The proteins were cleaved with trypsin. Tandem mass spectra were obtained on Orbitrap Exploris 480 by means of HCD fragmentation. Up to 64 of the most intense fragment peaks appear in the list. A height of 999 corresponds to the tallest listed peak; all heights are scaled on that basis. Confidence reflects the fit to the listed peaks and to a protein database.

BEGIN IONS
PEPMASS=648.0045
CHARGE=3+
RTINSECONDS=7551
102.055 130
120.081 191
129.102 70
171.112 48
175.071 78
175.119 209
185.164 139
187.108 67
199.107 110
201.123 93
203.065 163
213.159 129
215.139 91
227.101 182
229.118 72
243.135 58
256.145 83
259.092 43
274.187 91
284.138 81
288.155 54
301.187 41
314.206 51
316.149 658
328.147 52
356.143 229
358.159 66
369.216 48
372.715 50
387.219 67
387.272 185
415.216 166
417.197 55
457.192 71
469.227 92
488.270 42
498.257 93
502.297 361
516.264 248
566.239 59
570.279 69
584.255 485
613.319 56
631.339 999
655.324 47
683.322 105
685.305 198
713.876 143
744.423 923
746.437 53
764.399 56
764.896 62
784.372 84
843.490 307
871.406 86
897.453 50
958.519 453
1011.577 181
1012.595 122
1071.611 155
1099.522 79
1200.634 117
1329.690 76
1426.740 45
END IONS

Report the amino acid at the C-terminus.
That is arginine (R).

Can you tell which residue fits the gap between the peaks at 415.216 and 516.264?
The gap is 101.048, which matches threonine (T), residue mass 101.048.

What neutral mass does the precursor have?
The value is 1940.992 Da, the product of (m/z − 1.00728) and 3.

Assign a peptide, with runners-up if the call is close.
SDLVTPEELDVIEDIVR, almost certain

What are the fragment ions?
631.339 (y5); 744.423 (y6); 316.149 (b3); 584.255 (PEELD internal); 958.519 (y8); 502.297 (y4); 843.490 (y7); 516.264 (b5); 356.143 (PEE internal); 175.119 (y1); 387.272 (y3); 227.101 (PE internal); 415.216 (b4); 203.065 (b2); 1071.611 (y9); 713.876 (y12++); 185.164 (LV-CO internal); 102.055 (imm E); 213.159 (LV internal); 1200.634 (y10); 199.107 (TP internal); 683.322 (PEELDV internal); 201.123 (VT internal); 498.257 (b5-H2O); 469.227 (PEEL internal); 215.139 (EL-CO internal); 274.187 (y2); 871.406 (b8); 1099.522 (b10); 175.071 (a2); 1329.690 (y11); 229.118 (DL internal); 457.192 (TPEE internal); 358.159 (ELD internal); 764.896 (y13++ 13C); 243.135 (EL internal); 764.399 (y13++); 613.319 (b6); 288.155 (a3); 328.147 (TPE internal); 314.206 (LVT internal); 372.715 (y6++); 171.112 (TP-CO internal); 1426.740 (y12); 259.092 (EE internal); 488.270 (a5)

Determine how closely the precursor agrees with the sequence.
Calculated m/z 648.0054 implies an error of -1.3 ppm.

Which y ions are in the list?
y1, y2, y3, y4, y5, y6, y7, y8, y9, y10, y11, y12 and y13.

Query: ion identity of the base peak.
That peak, m/z 631.339, is y5: the last 5 residues (EDIVR), charge 1+.